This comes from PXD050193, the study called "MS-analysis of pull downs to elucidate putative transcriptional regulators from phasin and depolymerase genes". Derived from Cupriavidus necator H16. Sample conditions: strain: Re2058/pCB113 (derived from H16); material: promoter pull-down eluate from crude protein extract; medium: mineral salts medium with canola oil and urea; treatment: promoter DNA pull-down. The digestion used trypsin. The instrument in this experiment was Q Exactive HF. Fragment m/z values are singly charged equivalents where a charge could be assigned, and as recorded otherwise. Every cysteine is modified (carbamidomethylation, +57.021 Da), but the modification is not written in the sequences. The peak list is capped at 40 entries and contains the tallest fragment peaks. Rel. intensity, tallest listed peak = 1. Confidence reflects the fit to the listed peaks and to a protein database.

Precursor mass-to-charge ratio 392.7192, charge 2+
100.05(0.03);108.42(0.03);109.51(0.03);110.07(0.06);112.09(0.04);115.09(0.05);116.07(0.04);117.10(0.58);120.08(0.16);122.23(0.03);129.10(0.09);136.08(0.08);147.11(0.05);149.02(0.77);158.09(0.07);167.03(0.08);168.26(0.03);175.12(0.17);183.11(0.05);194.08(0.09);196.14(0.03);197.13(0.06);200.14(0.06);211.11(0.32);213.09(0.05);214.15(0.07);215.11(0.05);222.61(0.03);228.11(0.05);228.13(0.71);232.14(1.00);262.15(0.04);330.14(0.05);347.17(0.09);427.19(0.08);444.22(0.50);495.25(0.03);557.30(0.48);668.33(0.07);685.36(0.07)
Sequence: VQLPDGR
Estimated confidence: almost certain
Elemental formula: C33H57N11O11
Matched intensity: 60%
Bond coverage: 6 of 6
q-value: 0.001
From protein: Endoribonuclease YbeY (ybeY, A0A1K0JFM4)
Residues: 32-38
Protein's organism: Cupriavidus necator
Assignments:
| m/z | ion |
|---|---|
| 175.12 | y1 |
| 232.14 | y2 |
| 347.17 | y3 |
| 444.22 | y4 |
| 222.61 | y4^2 |
| 557.30 | y5 |
| 685.36 | y6 |
| 228.13 | b2 |
| 158.09 | y1-17 |
| 215.11 | y2-17 |
| 330.14 | y3-17 |
| 427.19 | y4-17 |
| 668.33 | y6-17 |
| 211.11 | b2-17 |
| 200.14 | a2 |
| 213.09 | internal-PD |
| 112.09 | immonium R-17 |